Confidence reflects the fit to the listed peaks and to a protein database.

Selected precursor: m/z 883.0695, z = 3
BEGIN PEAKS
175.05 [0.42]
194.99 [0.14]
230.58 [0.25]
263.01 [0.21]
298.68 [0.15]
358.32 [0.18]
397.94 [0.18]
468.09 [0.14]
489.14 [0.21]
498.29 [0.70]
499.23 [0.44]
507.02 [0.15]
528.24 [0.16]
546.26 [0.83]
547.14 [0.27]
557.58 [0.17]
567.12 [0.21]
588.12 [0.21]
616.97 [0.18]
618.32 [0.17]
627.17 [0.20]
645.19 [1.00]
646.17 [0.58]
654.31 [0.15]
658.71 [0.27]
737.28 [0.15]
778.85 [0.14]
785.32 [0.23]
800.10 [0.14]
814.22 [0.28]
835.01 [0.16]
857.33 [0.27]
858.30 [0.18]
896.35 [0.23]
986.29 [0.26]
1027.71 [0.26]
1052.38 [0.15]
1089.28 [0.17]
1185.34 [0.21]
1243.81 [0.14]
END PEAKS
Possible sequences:
#1 [+229.1629]-QTSVPDQM[+15.9949]DNTSSVC[+57.0215]SS[+79.9663]PLIR, probable
#2 [+229.1629]-QTSVPDQM[+15.9949]DNTSSVC[+57.0215]S[+79.9663]SPLIR, unlikely
Elemental formula: C101[13C]4H177N29[15N]O43PS2; Monoisotopic mass: 2646.1869 Da; Error: -0.1 ppm; Cleavages seen: 7 of 20; Protein match: Sorting nexin-16 (SNX16, P57768); Observed mass: 2646.187 Da; Order not shown by the fragments: T2-S3, P5-D6, Q7-T11, S12-S17, P18-I20
Fragment assignments (first sequence): 175.05 y1; 358.32 b1; 498.29 y4; 528.24 b3-H2O; 546.26 b3; 547.14 b3 13C; 627.17 b4-H2O; 645.19 b4; 654.31 y6-H3PO4; 814.22 y7-H3PO4; 857.33 b6; 858.30 b6 13C; 896.35 y15^2; 1185.34 y10

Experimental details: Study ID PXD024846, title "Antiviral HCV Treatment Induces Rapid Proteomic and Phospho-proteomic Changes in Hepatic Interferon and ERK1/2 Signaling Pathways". Organism: Homo sapiens. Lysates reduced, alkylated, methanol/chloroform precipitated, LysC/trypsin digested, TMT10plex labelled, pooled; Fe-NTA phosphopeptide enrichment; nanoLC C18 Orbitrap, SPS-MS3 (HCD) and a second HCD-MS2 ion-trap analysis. Sample details: material: liver biopsy; clinical group: chronic hepatitis C virus infection; treatment: before and after direct-acting antiviral therapy mixed in TMT plex. These spectra were measured on Orbitrap Fusion. MS2 resolution: low (0.5 m/z tolerance).